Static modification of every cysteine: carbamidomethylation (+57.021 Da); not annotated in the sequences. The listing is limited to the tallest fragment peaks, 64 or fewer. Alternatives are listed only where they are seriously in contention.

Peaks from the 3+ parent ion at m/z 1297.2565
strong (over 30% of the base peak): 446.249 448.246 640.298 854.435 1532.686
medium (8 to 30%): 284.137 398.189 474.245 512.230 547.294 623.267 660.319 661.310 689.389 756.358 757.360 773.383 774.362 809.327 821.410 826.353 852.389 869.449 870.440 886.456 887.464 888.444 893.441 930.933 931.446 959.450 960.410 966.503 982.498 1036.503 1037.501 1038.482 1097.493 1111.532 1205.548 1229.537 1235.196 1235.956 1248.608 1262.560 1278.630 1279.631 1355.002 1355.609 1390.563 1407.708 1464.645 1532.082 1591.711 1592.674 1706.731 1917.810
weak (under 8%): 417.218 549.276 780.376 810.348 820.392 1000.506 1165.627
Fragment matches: [(417.22, "y4"), (474.25, "y5 +G"), (660.32, "y6 +W"), (757.36, "y7 +P"), (854.44, "y8 +P"), (982.50, "y9 +Q"), (1111.53, "y10 +E"), (1248.61, "y11 +H"), (930.93, "y16(2+)"), (959.45, "y17(2+) +G"), (1097.49, "y19(2+) +FE"), (1205.55, "y21(2+) +SQ(+0.98)"), (1262.56, "y22(2+) +N"), (1355.61, "y23(2+) +W"), (1532.69, "y27(2+)"), (826.35, "b7"), (780.38, "y14-18(2+)"), (809.33, "b7-17"), (512.23, "int. PWNN")]
Best match: DAPWNNQPDAAWNSQ(+0.98)FEGPWNSQHEQPPWGGGQR
Reliability: 0.60
Close rivals: DAPWNNQPDAAWN(+0.98)SQFEGPWNSQHEQPPWGGGQR [0.30]
Positional isomers that this scan does not fully resolve.
Protein match: Calcium homeostasis endoplasmic reticulum protein (CHERP, Q8IWX8)
Species: Homo sapiens
Measured neutral mass: 3888.748 Da

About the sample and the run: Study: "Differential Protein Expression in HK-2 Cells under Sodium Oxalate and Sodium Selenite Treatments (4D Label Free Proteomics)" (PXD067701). Material from Homo sapiens was analysed. Sample conditions: strain: HK-2; material: cells. Digestion was done with trypsin. Note that the data were acquired on Q Exactive with HCD fragmentation.